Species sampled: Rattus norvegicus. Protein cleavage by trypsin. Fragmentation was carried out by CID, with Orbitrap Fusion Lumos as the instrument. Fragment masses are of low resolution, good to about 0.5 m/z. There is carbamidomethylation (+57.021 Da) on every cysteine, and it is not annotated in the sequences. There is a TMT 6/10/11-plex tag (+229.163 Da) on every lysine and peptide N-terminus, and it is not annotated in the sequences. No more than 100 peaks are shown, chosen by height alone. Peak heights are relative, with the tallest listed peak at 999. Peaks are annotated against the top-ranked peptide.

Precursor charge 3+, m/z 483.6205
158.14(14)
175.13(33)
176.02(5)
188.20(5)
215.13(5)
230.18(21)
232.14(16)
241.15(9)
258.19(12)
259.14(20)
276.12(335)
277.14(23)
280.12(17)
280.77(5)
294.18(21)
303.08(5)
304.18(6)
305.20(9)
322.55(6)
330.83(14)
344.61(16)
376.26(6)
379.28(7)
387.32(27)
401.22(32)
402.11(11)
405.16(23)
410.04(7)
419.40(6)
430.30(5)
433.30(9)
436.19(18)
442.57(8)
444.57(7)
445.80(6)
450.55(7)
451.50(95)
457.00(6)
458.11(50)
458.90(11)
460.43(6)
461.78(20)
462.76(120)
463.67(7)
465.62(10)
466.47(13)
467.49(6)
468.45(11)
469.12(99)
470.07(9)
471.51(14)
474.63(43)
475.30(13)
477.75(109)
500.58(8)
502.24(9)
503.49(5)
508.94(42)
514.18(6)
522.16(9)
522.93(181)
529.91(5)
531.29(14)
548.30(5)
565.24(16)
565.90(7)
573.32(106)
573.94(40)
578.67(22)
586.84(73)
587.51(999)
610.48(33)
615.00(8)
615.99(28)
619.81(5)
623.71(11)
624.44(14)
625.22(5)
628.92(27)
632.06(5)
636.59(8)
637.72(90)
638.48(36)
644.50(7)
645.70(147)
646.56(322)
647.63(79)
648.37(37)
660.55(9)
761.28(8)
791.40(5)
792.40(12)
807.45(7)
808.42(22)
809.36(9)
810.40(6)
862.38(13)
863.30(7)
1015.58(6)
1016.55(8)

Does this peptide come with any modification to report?
The answer is no.

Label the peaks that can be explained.
175.13 = y1 +R; 276.12 = y2 +T; 405.16 = y3 +E; 648.37 = y5 +NE; 294.18 = b1²⁺ +K; 522.93 = b5²⁺; 637.72 = b7²⁺ +ET; 387.32 = y3-H2O; 628.92 = b7-H2O²⁺; 587.51 = b1 or b6²⁺; 477.75 = parent-H2O³⁺

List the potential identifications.
KTLNEETR
Conf.: 99%